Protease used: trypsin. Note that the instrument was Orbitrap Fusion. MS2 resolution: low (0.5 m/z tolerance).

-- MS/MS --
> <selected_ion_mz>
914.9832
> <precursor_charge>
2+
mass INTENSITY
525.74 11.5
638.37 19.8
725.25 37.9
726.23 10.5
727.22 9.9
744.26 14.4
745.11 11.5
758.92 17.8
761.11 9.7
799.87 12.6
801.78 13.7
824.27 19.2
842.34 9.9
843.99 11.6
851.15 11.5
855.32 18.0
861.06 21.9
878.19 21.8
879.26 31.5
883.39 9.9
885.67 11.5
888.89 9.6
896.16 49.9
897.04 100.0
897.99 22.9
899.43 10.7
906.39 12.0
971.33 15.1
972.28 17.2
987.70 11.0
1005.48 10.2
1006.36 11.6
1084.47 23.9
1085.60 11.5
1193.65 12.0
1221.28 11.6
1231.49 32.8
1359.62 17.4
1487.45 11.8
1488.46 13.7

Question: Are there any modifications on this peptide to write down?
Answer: No modification to report.

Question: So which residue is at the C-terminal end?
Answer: Lysine [K].

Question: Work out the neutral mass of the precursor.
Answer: Using (m/z − 1.00728) × 2, the mass is 1827.952 Da.

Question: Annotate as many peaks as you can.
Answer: 725.25: y7; 1231.49: y11; 879.26: y16^2; 1084.47: y10; 824.27: y8; 1359.62: y12; 971.33: y9; 744.26: y13^2; 1085.60: y10 iso1; 726.23: y7 iso1; 1005.48: b9

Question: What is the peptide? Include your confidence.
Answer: ANGVQQFLFVSSAGIYK, 99%

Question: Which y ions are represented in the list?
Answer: y7, y8, y9, y10, y11, y12, y13 and y16.

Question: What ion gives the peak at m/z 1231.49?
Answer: m/z 1231.49 is assigned as y11, that is, the last 11 residues (FLFVSSAGIYK), charge 1+.

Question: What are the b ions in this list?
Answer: b9.